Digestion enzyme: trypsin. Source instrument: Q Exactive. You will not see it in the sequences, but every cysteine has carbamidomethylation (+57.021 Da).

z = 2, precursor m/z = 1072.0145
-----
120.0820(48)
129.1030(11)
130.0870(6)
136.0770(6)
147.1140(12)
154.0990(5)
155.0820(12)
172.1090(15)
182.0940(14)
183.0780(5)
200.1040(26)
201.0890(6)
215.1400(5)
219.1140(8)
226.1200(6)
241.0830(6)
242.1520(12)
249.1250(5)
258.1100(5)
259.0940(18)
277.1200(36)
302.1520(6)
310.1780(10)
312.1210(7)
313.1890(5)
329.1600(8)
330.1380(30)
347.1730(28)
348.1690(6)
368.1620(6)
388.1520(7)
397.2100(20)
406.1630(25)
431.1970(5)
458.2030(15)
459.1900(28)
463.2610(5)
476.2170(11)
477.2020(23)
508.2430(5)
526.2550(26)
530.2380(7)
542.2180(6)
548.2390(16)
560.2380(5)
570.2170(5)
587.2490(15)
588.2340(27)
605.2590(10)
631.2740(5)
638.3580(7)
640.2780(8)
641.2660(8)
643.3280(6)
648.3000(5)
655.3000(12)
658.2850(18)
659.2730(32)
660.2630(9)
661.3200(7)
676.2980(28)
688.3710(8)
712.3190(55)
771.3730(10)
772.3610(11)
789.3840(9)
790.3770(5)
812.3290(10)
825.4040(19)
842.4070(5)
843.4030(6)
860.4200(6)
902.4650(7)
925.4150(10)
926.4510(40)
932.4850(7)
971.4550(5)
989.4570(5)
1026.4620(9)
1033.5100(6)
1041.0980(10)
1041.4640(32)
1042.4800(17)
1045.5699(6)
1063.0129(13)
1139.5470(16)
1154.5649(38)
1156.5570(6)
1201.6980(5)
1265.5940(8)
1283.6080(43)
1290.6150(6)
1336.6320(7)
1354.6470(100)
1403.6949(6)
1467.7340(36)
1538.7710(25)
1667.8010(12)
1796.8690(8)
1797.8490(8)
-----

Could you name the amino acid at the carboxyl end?
K, that is, lysine.

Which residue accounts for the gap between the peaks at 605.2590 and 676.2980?
The distance between the peaks is 71.0390, which fits the residue mass of alanine (A), 71.0371.

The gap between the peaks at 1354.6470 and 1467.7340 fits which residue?
Gap of 113.0870 observed, consistent with residue mass 113.0841 for leucine or isoleucine (L/I).

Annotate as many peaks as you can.
y12+ (1354.6470), y6+ (712.3190), immonium F (120.0820), y11+ (1283.6080), y8+ (926.4510), y10+ (1154.5649), y13+ (1467.7340), internal FE (277.1200), b6-NH3+ (659.2730), b4-NH3+ (459.1900), b3+ (347.1730), b6+ (676.2980), b5-NH3+ (588.2340), y4+ (526.2550), b2+ (200.1040), y14+ (1538.7710), internal FEE (406.1630), internal AFEE (477.2020), y3+ (397.2100), y7+ (825.4040), b6-H2O+ (658.2850), internal EE (259.0940), b4-H2O+ (458.2030), a2+ (172.1090), b5-H2O+ (587.2490), b2-H2O+ (182.0940), precursor-H2O++ (1063.0129), y1+ (147.1140), y15+ (1667.8010), y5+ (655.3000), b4+ (476.2170), b7-NH3+ (772.3610), y1-H2O+ (129.1030), b5+ (605.2590), b7-H2O+ (771.3730), y2+ (310.1780), b7+ (789.3840), b3-H2O+ (329.1600), internal AF (219.1140), y11-H2O+ (1265.5940), y16+ (1796.8690), y12-H2O+ (1336.6320), internal FEE-H2O (388.1520), internal EA (201.0890), immonium Y (136.0770), y1-NH3+ (130.0870), internal EE-H2O (241.0830), b8-H2O+ M+1 (843.4030), b8+ (860.4200), y4-H2O+ (508.2430), b8-H2O+ (842.4070), b2-NH3+ (183.0780), internal TL (215.1400), internal FE-CO (249.1250), a6+ (648.3000), b9+ (989.4570), b9-H2O+ (971.4550)

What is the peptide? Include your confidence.
QAFEEAIAELDTLGEESYK - 0.99

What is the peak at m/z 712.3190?
The annotation at m/z 712.3190 is y6+, which stands for the last 6 residues (GEESYK), charge 1+.

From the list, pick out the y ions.
y1, y2, y3, y4, y5, y6, y7, y8, y10, y11, y12, y13, y14, y15 and y16.